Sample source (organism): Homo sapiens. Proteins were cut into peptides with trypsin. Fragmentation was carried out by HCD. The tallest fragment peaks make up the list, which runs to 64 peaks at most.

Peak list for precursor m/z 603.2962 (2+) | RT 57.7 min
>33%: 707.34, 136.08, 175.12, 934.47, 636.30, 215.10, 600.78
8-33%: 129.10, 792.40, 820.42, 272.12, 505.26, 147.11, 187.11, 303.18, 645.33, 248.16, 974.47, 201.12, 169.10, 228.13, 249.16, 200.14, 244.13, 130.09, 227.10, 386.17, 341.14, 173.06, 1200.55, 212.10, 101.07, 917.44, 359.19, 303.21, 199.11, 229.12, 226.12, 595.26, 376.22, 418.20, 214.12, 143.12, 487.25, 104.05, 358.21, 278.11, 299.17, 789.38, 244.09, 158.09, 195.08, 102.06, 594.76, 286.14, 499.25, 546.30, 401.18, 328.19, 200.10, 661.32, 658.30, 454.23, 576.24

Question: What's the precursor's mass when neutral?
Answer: 1204.578 Da, found by subtracting 1.00728 from the m/z and multiplying the difference by 2.

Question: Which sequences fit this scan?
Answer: DGVNLAMEQTK
Confidence in the match: very high, 99%
Alternative assignments: none in contention

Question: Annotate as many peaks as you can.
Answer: 147.11 y1; 248.16 y2; 376.22 y3; 505.26 y4; 636.30 y5; 707.34 y6; 820.42 y7; 934.47 y8; 173.06 b2; 272.12 b3; 386.17 b4; 499.25 b5; 129.10 y1-H2O; 130.09 y1-NH3; 358.21 y3-H2O; 359.19 y3-NH3; 487.25 y4-H2O; 917.44 y8-NH3; 244.13 a3; 299.17 internal-NLA; 101.07 imm. Q; 102.06 imm. E; 104.05 imm. M